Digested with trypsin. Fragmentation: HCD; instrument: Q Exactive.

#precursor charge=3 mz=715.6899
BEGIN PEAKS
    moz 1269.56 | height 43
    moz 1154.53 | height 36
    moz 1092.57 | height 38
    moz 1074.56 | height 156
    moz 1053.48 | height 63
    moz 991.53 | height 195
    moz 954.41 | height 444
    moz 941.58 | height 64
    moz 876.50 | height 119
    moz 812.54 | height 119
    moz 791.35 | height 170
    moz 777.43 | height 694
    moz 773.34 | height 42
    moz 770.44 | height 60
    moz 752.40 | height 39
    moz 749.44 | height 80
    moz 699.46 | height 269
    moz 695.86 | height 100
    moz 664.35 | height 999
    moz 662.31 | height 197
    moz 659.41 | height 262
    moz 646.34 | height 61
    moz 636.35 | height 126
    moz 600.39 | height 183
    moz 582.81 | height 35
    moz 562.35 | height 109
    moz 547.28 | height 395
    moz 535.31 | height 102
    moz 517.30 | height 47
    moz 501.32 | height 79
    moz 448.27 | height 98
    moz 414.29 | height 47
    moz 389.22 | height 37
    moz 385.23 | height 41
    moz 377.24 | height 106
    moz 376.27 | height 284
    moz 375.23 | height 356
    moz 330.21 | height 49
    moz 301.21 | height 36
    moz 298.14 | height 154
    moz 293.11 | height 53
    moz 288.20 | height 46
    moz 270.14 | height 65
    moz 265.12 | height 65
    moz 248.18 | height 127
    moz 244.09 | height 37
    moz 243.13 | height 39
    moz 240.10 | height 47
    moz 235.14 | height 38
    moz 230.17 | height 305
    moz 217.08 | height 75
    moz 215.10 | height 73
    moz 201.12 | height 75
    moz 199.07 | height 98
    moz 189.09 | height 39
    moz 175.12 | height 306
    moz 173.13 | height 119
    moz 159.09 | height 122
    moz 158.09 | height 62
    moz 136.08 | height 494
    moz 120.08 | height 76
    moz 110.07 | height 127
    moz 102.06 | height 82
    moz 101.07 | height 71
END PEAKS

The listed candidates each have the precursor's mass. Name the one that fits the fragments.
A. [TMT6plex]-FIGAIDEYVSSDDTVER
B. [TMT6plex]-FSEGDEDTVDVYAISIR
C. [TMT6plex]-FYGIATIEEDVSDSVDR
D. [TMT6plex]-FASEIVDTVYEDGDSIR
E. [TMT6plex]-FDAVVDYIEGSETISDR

Candidate D: [TMT6plex]-FASEIVDTVYEDGDSIR. Matching the b and y ions to the spectrum gives 2 for A, 4 for B, 3 for C, 18 for D and 2 for E.

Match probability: 0.99
Peak identities: {"y1": 175.12, "y2": 288.20, "y3": 375.23, "y5": 547.28, "y6": 662.31, "y7": 791.35, "y8": 954.41, "y9": 1053.48, "y10": 1154.53, "y11": 1269.56, "b1": 377.24, "b2": 448.27, "b3": 535.31, "b4": 664.35, "b5": 777.43, "b6": 876.50, "b7": 991.53, "b8": 1092.57, "y1-NH3": 158.09, "y7-H2O": 773.34, "b3-H2O": 517.30, "b4-H2O": 646.34, "b8-H2O": 1074.56, "a4": 636.35, "a5": 749.44, "internal TV-CO": 173.13, "internal SE-CO": 189.09, "internal SE-H2O": 199.07, "internal TV": 201.12, "internal VD": 215.10, "internal SE": 217.08, "internal EI": 243.13, "internal YE-CO": 265.12, "internal YE": 293.11, "imm(E)": 102.06, "imm(F)": 120.08, "imm(Y)": 136.08, "tag ion": 230.17}